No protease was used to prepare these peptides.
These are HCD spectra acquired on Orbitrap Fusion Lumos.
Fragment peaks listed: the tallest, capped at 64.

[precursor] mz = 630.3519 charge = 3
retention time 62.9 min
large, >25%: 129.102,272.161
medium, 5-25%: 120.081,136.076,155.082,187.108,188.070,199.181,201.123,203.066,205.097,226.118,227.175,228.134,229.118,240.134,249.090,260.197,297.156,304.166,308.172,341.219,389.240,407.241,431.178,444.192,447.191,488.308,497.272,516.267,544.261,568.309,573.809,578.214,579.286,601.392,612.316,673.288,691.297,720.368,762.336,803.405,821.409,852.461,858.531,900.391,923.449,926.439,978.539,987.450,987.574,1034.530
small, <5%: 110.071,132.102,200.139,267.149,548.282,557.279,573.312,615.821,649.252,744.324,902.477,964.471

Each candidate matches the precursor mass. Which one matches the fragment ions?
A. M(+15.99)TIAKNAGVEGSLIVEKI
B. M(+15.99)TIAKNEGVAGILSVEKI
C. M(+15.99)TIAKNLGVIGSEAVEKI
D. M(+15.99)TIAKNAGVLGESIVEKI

Option A, M(+15.99)TIAKNAGVEGSLIVEKI.

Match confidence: 99%
Interpreted peaks: y1 (132.10) | y2 (260.20) | y3 (389.24) | y4 (488.31) | y5 (601.39) | y8 (858.53) | y9 (987.57) | b2 (249.09) | b8 (803.41) | b9 (902.48) | b10²⁺ (516.27) | b12-H2O²⁺ (579.29)
Probably mixed in: SDIDLM(+15.99)APQPGV (2+), giving b2 (203.07) | y3 (272.16) | b4 (431.18) | y5 (497.27) | b5 (544.26) | y6 (568.31) | b6 (691.30) | b7 (762.34) | b9 (987.45)